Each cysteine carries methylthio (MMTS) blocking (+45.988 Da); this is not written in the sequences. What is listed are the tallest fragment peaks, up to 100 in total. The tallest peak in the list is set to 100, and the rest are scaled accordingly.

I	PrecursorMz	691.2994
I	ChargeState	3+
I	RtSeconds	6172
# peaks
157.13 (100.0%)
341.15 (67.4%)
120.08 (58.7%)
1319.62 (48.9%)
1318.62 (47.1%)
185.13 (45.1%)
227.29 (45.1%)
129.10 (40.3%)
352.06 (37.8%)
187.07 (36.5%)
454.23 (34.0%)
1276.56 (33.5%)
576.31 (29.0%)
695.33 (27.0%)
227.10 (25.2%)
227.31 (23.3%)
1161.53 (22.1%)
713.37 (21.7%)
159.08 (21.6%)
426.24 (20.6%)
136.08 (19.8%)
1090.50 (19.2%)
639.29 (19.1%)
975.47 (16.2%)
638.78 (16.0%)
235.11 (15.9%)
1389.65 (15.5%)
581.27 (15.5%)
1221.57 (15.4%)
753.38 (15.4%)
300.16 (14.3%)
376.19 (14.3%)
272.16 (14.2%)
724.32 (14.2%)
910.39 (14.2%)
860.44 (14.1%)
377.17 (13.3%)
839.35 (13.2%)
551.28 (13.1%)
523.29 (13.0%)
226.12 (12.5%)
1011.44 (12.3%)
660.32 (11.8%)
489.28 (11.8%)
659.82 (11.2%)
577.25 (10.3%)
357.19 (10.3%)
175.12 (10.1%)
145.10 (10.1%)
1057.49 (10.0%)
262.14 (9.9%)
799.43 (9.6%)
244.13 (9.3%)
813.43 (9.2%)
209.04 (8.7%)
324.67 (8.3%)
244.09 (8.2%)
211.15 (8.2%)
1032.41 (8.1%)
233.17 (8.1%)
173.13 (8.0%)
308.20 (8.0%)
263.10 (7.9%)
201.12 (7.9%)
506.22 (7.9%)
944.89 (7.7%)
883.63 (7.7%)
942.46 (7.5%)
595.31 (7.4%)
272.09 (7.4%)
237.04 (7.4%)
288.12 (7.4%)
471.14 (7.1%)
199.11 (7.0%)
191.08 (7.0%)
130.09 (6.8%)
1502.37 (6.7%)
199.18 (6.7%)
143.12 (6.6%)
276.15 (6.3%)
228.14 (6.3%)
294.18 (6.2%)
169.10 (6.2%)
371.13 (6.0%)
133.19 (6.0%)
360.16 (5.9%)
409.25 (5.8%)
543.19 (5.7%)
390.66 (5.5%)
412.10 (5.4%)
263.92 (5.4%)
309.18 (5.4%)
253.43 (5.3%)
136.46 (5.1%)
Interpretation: ALSCDFLDADDFHSLSNR
Certainty: 0.99
Runners-up: nothing close
PTMs: only the fixed ones
Error: -0.6 ppm
Backbone bonds with an ion: 13 of 17
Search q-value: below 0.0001
Measured neutral mass: 2070.876 Da
Order taken from the database: A1-L2, C4-F6, S16-N17
Labelled peaks: 175.12 = y1; 376.19 = y3; 489.28 = y4; 576.31 = y5; 713.37 = y6; 357.19 = y6++; 860.44 = y7; 975.47 = y8; 1090.50 = y9; 1161.53 = y10; 581.27 = y10++; 1276.56 = y11; 638.78 = y11++; 1389.65 = y12; 695.33 = y12++; 185.13 = b2; 272.16 = b3; 157.13 = a2; 300.16 = LDA internal; 352.06 = SCD internal; 412.10 = CDF internal; 120.08 = immonium F; 639.29 = y11++ M+1

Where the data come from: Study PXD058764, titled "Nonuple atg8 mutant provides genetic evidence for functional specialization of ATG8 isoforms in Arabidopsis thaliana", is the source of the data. Sample: Arabidopsis thaliana. Conditions of this sample: strain: Col-0; material: seedlings, 7-day-old; extract: streptavidin pull-down of biotinylated proteins, on-bead trypsin digest. Protein cleavage by trypsin. The peptide ions were fragmented by HCD; the mass spectrometer was Orbitrap Exploris 480.